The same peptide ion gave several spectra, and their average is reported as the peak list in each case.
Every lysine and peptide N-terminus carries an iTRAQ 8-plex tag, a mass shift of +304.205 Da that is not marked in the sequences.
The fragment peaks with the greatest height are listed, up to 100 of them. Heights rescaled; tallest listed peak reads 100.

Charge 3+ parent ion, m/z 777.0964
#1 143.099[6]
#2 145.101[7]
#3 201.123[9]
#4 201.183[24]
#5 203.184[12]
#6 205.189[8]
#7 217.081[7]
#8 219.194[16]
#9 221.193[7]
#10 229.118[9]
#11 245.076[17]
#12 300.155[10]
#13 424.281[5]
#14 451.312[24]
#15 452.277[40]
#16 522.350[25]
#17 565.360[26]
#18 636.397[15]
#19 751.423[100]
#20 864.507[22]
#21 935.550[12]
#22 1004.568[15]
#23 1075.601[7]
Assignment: FLADLASAIDEEDIAK
Estimated confidence: near certain
Lower-ranked matches: none found
Mods: only the fixed ones; Backbone bonds with an ion: 8 of 15; Order not shown by the fragments: S7-I14
Fragment annotation:
* 451.312 = y1+ +K
* 522.350 = y2+ +A
* 452.277 = b1+ +F
* 565.360 = b2+ +L
* 636.397 = b3+ +A
* 751.423 = b4+ +D
* 864.507 = b5+ +L
* 935.550 = b6+ +A
* 1004.568 = b7-H2O+
* 1075.601 = b8-H2O+
* 424.281 = a1+
* 201.123 = int(DL-CO)
* 217.081 = int(DE-CO)
* 229.118 = int(DL)
* 245.076 = int(DE)
* 300.155 = int(LAD)

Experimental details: organism=Arabidopsis thaliana. The fragments were produced by HCD.